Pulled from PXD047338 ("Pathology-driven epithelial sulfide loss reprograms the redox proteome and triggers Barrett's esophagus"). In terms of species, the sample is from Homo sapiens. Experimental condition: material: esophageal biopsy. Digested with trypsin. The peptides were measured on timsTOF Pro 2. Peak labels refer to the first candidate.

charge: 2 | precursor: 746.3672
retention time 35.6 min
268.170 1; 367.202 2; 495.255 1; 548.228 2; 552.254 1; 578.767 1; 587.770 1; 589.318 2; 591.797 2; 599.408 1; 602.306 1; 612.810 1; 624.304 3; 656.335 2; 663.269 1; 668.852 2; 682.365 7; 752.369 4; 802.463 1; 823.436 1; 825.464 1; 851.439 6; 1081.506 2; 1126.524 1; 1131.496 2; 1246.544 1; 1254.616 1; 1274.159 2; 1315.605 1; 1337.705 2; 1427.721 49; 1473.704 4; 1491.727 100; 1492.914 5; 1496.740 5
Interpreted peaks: b3 at 367.202 | y10(2+) at 612.810 | b5 at 624.304 | b6 at 752.369 | a7 at 823.436 | b7 at 851.439 | b9-64 at 1081.506 | b10 at 1246.544 | p at 1491.727
Putative IDs:
1) [Gln->pyro-Glu]-QRVQEQVM[Oxidation]M[Oxidation]TVK 90%
Molecular formula: C61H106N18O21S2
Calculated monoisotopic mass: 1490.7221 Da
Intensity explained: 54%
Bond coverage: 6 of 11
Protein match: Plakophilin-1 (PKP1, Q13835)
Organism: Homo sapiens
Residues whose order the peaks leave open: Q1-R2, Q4-E5, M8-T10, V11-K12